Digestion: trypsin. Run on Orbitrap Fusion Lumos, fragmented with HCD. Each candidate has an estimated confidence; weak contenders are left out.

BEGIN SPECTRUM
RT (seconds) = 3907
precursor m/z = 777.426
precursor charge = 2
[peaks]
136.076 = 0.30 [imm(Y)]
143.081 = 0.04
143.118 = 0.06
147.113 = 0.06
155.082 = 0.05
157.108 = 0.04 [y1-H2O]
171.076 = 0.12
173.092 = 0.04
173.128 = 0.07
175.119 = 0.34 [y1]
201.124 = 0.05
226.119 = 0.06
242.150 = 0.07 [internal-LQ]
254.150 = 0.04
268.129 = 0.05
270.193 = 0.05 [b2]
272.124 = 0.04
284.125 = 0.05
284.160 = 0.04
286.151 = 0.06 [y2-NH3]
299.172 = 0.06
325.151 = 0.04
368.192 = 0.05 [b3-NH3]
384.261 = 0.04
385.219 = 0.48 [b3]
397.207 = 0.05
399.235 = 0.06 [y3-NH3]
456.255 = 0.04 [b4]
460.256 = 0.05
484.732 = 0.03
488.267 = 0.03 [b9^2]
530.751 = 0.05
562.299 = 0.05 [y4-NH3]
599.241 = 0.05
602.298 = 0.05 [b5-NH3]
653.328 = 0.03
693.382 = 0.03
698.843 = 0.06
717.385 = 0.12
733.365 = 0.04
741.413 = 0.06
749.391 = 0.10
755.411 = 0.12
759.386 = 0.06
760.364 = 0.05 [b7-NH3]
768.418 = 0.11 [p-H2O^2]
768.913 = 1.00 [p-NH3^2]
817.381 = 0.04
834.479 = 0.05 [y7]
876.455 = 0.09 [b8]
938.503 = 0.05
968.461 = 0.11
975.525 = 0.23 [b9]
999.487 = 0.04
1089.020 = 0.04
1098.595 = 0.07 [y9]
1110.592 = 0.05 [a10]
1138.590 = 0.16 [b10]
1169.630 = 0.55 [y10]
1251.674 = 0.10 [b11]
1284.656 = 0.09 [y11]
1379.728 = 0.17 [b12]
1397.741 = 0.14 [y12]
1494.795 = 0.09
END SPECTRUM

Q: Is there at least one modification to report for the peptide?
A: Yes: deamidation on N3.

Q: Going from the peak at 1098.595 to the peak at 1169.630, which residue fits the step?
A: Gap: 71.035 | Match: alanine (A) | Residue mass: 71.037

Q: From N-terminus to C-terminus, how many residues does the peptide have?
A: 13 residues in total.

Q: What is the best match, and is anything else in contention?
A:
  RLN[+0.9840]AYTGVVYLQR (prob. 0.99)

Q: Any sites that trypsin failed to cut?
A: 1 left uncut: after R1.

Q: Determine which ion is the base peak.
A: m/z 768.913 is p-NH3^2: the whole peptide after loss of ammonia.

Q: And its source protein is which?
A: Fibulin-2 (FBLN2, P98095), residues 1134 to 1146.

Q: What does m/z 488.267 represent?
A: The peak at m/z 488.267 is assigned to b9^2, which represents the first 9 residues (RLNAYTGVV), charge 2+.